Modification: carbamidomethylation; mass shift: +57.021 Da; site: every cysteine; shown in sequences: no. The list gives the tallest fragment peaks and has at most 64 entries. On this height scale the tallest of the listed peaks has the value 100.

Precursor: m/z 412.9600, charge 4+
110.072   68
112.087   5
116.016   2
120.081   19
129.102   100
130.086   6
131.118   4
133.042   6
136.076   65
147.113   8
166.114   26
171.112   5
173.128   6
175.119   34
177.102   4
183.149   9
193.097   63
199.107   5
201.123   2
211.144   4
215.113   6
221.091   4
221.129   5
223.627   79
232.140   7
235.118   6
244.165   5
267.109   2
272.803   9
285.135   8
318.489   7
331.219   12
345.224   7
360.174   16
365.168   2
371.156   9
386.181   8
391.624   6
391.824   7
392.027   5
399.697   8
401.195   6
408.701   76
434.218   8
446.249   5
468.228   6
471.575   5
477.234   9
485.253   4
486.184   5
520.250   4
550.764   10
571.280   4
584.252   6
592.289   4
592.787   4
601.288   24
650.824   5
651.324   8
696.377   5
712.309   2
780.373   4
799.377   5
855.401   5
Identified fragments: 175.119 = y1+; 331.219 = y2+; 166.114 = y2++; 446.249 = y3+; 223.627 = y3++; 360.174 = y6++; 408.701 = y7++; 272.803 = y7+++; 477.234 = y8++; 318.489 = y8+++; 550.764 = y9++; 601.288 = y10++; 401.195 = y10+++; 650.824 = y11++; 434.218 = y11+++; 221.091 = b2+; 696.377 = b6+; 215.113 = y3-NH3++; 399.697 = y7-H2O++; 468.228 = y8-H2O++; 592.289 = y10-H2O++; 193.097 = a2+; 171.112 = int. PT-CO; 173.128 = int. VT-CO; 199.107 = int. PT; 201.123 = int. VT; 235.118 = int. HP; 285.135 = int. FH; 371.156 = int. PTGD; 386.181 = int. TFH; 485.253 = int. VTFH; 486.184 = int. PTGDD; 110.072 = Imm-H; 112.087 = Imm-R-NH3; 120.081 = Imm-F; 136.076 = Imm-Y; 592.787 = y10-H2O++ 13C; 651.324 = y11++ 13C
Shortlist: {"GYKVTFHPTGDDRR": "very high, 99%"}
Modifications: none
Precursor mass error: -0.5 ppm
Intensity explained: 74%
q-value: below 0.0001
Protein: Collagen alpha-1(XII) chain (COL12A1, Q99715)
Residues: 1116-1129
Residues the ladder does not order: G1-Y2, T9-D11

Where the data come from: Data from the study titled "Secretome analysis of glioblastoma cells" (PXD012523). Sample from Homo sapiens. Experimental condition: strain: LN308 glioblastoma cell line; material: conditioned medium (secretome); medium: serum-free DMEM; extract: ethanol-precipitated proteins, tryptic digest. Proteolytic enzyme: trypsin. Data were collected with HCD fragmentation on Q Exactive.